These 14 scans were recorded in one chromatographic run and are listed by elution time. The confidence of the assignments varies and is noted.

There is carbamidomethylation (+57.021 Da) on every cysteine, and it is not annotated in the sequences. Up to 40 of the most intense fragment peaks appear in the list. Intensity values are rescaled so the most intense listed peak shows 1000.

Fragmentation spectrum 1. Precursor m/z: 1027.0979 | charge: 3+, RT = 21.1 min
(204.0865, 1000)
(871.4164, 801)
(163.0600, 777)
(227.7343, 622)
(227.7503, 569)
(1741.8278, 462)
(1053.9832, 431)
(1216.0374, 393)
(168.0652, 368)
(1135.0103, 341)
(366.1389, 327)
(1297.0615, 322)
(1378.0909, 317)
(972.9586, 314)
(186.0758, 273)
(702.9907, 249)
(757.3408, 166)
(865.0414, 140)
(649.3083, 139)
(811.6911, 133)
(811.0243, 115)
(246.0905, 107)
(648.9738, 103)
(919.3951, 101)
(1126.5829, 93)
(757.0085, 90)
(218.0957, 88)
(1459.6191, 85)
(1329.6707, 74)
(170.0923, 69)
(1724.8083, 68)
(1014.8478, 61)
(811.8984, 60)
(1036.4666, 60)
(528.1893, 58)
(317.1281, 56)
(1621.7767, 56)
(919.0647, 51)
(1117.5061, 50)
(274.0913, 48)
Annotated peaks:
ion	m/z
oxonium HexNAc-2H2O	168.0652
oxonium HexNAc-H2O	186.0758
oxonium HexNAc	204.0865
a2	218.0957
b2	246.0905
b3	317.1281
oxonium HexHexNAc	366.1389
oxonium Hex2HexNAc	528.1893
Y2(3+)	648.9738
Y2(3+) M+1	649.3083
Y3(3+)	702.9907
Y4(3+)	757.0085
Y4(3+) M+1	757.3408
Y5(3+)	811.0243
Y1(2+)	871.4164
b9-H2O	919.3951
Y2(2+)	972.9586
b10	1036.4666
Y3(2+)	1053.9832
Y4(2+)	1135.0103
Y5(2+)	1216.0374
Y1	1741.8278
ID: NMANGQPHSVN(HexNAc2Hex7)ITR (90%)

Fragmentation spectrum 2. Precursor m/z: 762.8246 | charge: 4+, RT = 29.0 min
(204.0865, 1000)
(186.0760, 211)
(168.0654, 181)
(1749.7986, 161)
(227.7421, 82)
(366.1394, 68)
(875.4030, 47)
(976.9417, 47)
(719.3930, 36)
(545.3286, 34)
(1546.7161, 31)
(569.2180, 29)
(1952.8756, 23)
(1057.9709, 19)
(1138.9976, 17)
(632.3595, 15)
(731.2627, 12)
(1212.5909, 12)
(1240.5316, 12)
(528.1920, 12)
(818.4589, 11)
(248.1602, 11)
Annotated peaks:
ion	m/z
oxonium HexNAc-2H2O	168.0654
oxonium HexNAc-H2O	186.0760
oxonium HexNAc	204.0865
y2	248.1602
oxonium HexHexNAc	366.1394
oxonium Hex2HexNAc	528.1920
y5	545.3286
y6	632.3595
y7	719.3930
y8	818.4589
Y1(2+)	875.4030
Y2(2+)	976.9417
Y3(2+)	1057.9709
Y4(2+)	1138.9976
y11	1212.5909
Y0	1546.7161
Y1	1749.7986
Y2	1952.8756
ID: GN(HexNAc5Hex3)YSCFVSSPSITK (90%)

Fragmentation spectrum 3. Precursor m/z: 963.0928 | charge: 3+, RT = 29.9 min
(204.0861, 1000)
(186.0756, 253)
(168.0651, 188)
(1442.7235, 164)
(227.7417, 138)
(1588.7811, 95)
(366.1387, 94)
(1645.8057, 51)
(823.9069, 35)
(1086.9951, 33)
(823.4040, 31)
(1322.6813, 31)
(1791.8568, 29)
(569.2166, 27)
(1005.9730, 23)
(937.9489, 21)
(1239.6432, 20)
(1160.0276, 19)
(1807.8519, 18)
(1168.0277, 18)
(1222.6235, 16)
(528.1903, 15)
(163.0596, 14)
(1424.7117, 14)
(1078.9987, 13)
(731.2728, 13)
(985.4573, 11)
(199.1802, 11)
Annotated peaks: no ion series assigned
ID: unassigned

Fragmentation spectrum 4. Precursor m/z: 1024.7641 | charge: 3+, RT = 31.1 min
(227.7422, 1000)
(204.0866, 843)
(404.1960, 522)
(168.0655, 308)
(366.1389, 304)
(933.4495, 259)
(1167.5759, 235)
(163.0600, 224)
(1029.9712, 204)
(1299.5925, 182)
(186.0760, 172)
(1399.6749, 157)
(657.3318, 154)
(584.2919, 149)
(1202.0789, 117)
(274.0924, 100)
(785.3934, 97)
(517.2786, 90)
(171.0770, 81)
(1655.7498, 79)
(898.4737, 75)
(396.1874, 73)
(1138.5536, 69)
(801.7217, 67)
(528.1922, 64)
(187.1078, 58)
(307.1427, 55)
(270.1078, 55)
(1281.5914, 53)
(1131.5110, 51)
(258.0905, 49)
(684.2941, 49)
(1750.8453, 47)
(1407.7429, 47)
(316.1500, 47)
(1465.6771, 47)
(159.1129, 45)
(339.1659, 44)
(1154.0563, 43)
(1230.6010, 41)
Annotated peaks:
ion	m/z
a2	159.1129
oxonium HexNAc-2H2O	168.0655
oxonium HexNAc-H2O	186.0760
b2	187.1078
oxonium HexNAc	204.0866
internal PC	258.0905
y2	307.1427
b3	316.1500
oxonium HexHexNAc	366.1389
y3	404.1960
y4	517.2786
oxonium Hex2HexNAc	528.1922
Y1(2+)	1029.9712
Y2(2+)	1131.5110
ID: SVEFTSCNDTVVIPCK with an N-glycan of about 1216 Da, composition not settled (90%)

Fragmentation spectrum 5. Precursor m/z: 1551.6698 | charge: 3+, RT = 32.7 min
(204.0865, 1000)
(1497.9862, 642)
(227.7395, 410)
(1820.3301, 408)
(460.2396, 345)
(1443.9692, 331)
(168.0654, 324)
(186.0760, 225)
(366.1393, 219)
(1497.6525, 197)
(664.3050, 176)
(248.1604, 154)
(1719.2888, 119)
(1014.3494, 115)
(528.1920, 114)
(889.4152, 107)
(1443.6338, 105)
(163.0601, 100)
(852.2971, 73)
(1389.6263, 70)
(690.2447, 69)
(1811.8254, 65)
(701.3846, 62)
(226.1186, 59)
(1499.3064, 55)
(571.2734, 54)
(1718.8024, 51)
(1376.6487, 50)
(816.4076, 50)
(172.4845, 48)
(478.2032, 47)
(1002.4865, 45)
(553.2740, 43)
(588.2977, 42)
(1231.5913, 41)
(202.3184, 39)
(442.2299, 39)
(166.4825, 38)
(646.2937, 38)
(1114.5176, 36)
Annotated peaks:
ion	m/z
oxonium HexNAc-2H2O	168.0654
oxonium HexNAc-H2O	186.0760
oxonium HexNAc	204.0865
internal QP	226.1186
y2	248.1604
oxonium HexHexNAc	366.1393
y4-H2O	442.2299
y4	460.2396
internal PDHQ	478.2032
oxonium Hex2HexNAc	528.1920
y5-NH3	571.2734
y5	588.2977
b6-H2O	646.2937
b6	664.3050
y6	701.3846
y7	816.4076
b8	889.4152
y8	1002.4865
b10	1114.5176
y10	1231.5913
b12	1376.6487
Y4(3+)	1389.6263
Y5(3+)	1443.6338
Y5(3+) M+1	1443.9692
Y1(2+)	1820.3301
ID: VSPDHQPQPQYVSYN(HexNAc2Hex5)QSSYTQWDLQPDTK (90%)

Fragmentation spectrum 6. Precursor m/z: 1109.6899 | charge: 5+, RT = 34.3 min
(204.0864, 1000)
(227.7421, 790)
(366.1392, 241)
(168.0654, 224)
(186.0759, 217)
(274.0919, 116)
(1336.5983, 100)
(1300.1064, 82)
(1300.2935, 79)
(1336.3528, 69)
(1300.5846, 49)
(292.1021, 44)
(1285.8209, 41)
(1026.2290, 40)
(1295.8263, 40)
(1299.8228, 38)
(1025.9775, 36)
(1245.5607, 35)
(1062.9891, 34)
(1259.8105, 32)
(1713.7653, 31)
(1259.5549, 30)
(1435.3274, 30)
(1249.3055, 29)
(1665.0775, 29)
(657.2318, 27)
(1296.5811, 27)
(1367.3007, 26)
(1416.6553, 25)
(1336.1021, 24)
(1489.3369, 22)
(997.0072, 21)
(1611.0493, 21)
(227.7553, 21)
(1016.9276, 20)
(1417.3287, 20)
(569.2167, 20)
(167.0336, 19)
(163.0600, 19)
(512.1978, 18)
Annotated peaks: no ion series assigned
ID: not identified

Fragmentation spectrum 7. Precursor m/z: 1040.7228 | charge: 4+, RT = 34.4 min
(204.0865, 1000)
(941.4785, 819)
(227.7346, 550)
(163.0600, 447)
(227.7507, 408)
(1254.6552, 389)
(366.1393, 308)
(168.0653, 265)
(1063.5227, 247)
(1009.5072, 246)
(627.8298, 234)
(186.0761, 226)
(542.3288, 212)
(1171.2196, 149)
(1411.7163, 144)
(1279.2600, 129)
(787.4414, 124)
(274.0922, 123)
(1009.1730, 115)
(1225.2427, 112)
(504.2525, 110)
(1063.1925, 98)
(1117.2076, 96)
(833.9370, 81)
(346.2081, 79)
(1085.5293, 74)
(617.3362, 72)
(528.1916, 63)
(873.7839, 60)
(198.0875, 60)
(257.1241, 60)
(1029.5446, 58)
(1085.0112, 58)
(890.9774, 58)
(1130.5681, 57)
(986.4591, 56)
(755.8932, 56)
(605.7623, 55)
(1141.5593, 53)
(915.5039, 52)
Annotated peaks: no ion series assigned
ID: unassigned

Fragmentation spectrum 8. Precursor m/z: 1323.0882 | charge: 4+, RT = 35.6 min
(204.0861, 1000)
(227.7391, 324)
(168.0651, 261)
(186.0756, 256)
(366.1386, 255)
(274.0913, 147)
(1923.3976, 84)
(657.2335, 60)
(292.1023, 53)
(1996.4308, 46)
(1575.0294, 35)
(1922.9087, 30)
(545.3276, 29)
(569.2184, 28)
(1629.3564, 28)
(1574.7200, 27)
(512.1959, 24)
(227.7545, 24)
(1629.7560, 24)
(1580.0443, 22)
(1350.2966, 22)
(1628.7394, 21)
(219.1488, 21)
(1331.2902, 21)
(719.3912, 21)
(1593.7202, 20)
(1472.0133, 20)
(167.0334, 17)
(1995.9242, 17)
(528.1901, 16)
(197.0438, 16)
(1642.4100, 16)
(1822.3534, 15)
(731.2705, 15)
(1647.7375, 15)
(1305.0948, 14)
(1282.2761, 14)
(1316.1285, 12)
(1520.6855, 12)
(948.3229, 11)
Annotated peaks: no ion series assigned
ID: no confident match

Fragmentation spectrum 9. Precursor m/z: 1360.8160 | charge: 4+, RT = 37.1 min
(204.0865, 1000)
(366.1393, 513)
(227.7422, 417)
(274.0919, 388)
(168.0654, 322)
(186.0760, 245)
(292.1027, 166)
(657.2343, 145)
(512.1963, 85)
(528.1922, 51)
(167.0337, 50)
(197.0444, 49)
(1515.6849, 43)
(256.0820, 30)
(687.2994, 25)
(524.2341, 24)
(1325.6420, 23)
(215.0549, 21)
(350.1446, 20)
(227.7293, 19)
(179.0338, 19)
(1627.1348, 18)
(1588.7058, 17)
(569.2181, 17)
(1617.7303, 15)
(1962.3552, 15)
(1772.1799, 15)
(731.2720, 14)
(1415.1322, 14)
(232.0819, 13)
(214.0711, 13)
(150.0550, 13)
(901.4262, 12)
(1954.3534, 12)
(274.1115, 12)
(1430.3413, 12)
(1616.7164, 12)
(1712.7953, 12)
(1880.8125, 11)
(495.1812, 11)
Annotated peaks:
ion	m/z
oxonium HexNAc-2H2O	168.0654
oxonium HexNAc-H2O	186.0760
oxonium HexNAc	204.0865
oxonium NeuAc-H2O	274.0919
oxonium NeuAc	292.1027
oxonium HexHexNAc	366.1393
oxonium HexHexNAcFuc	512.1963
y4	524.2341
oxonium Hex2HexNAc	528.1922
oxonium HexHexNAcNeuAc	657.2343
y5	687.2994
y7	901.4262
y11	1325.6420
Y1(2+)	1515.6849
Y1+Fuc(2+)	1588.7058
y14	1712.7953
ID: VDQNDNTSLQWSNPAQQTLYFDDK, glycosylated (about 2612 Da of glycan, composition uncertain), taking the precursor as the M+1 isotope peak (90%)

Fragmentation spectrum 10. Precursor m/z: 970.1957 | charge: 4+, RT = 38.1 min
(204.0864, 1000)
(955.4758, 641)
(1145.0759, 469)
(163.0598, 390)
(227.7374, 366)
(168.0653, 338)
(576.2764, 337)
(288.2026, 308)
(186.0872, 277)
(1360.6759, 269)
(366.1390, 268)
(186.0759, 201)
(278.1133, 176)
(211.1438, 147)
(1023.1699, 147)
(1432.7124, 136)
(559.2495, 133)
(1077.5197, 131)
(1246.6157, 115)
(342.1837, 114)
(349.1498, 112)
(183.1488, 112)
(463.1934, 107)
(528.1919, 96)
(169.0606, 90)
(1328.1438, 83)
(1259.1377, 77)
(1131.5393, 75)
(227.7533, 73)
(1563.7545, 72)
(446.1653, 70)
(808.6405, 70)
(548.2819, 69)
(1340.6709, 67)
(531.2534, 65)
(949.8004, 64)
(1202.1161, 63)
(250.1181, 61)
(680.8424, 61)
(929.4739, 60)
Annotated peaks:
ion	m/z
oxonium HexNAc-2H2O	168.0653
b2-NH3	169.0606
internal LP-CO	183.1488
oxonium HexNAc-H2O	186.0759
b2	186.0872
oxonium HexNAc	204.0864
internal LP	211.1438
internal NY-CO	250.1181
internal NY	278.1133
y2	288.2026
internal PIM	342.1837
b3	349.1498
oxonium HexHexNAc	366.1390
b4-NH3	446.1653
b4	463.1934
oxonium Hex2HexNAc	528.1919
a5	548.2819
b5-NH3	559.2495
b5	576.2764
Y1(3+)	955.4758
Y2(3+)	1023.1699
Y1(2+)	1432.7124
ID: ANYNLPIMVTDSGKPPMTN(HexNAc2Hex5)ITDLR (90%)

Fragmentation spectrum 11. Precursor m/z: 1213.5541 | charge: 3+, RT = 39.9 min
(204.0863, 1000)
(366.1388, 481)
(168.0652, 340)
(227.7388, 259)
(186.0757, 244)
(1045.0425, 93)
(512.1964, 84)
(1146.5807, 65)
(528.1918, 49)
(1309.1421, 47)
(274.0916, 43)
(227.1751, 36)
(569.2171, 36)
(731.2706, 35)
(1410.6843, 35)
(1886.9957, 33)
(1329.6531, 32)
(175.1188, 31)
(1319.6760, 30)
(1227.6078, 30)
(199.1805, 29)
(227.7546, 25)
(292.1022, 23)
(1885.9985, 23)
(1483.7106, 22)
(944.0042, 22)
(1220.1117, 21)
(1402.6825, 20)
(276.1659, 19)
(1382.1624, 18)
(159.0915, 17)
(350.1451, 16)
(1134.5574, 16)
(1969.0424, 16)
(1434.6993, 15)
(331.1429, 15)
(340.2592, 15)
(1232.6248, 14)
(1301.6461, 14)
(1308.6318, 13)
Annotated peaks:
ion	m/z
immonium W	159.0915
oxonium HexNAc-2H2O	168.0652
y1	175.1188
oxonium HexNAc-H2O	186.0757
a2	199.1805
oxonium HexNAc	204.0863
b2	227.1751
y2	276.1659
b3	340.2592
oxonium HexHexNAc	366.1388
oxonium HexHexNAcFuc	512.1964
oxonium Hex2HexNAc	528.1918
Y1(2+)	1045.0425
Y2(2+)	1146.5807
Y3(2+)	1227.6078
Y4(2+)	1308.6318
Y0	1885.9985
Y0 M+1	1886.9957
ID: ILIWEDGSLEINNITR carrying about 1753 Da of N-glycan of unsettled composition (90%)

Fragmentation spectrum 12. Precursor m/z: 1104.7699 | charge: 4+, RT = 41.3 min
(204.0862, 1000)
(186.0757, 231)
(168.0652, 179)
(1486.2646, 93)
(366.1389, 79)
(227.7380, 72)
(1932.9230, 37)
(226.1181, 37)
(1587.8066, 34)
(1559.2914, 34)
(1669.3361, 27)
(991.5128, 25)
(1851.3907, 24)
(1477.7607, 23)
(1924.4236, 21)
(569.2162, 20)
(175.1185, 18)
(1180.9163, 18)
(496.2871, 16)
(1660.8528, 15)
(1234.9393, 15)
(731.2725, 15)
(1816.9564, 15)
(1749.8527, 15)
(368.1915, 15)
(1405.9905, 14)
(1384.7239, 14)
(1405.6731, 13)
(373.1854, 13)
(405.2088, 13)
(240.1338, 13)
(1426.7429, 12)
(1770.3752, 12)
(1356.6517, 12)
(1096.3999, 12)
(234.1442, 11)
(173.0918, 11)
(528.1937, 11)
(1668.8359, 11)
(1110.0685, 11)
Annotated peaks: no ion series assigned
ID: unassigned

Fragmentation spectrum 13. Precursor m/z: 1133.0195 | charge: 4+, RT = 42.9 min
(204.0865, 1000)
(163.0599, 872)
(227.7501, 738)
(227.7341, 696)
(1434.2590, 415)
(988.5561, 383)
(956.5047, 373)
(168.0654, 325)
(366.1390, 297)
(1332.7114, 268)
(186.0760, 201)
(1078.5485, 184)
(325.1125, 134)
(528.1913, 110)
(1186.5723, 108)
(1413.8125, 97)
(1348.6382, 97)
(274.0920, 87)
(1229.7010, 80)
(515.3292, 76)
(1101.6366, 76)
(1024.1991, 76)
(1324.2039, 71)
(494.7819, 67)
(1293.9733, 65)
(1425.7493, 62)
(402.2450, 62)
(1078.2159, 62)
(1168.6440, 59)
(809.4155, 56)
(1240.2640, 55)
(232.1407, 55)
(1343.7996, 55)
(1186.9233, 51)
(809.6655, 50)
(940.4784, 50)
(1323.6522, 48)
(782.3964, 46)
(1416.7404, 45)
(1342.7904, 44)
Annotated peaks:
ion	m/z
oxonium HexNAc-2H2O	168.0654
oxonium HexNAc-H2O	186.0760
oxonium HexNAc	204.0865
y2	232.1407
oxonium HexHexNAc	366.1390
y4	402.2450
y9(2+)	494.7819
y5	515.3292
oxonium Hex2HexNAc	528.1913
b16(2+)	782.3964
Y1(3+)	956.5047
y9	988.5561
Y2(3+)	1024.1991
Y3(3+)	1078.2159
Y3(3+) M+1	1078.5485
y10	1101.6366
y11	1229.7010
Y0(2+)	1332.7114
y12	1342.7904
y12 M+1	1343.7996
y13	1413.8125
Y1(2+)	1434.2590
ID: N(HexNAc2Hex9)GSAGQLSQSAHLALQLPYNVLGLGR (90%)

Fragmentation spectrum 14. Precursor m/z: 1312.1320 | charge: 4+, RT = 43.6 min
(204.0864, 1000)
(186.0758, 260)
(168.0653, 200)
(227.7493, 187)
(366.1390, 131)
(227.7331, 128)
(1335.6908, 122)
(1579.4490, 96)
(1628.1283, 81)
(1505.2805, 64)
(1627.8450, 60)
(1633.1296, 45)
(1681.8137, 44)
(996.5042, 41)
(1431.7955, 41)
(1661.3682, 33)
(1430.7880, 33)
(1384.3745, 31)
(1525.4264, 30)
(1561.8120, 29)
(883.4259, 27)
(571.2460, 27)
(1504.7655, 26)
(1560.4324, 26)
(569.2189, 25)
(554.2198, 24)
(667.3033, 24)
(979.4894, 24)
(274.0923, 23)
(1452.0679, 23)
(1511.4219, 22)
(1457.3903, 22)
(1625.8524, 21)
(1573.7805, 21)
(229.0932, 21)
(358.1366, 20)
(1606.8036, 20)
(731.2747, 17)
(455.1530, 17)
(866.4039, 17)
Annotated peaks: no ion series assigned
ID: no reliable match

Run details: The sample was digested using trypsin. Precursor fragmentation: HCD.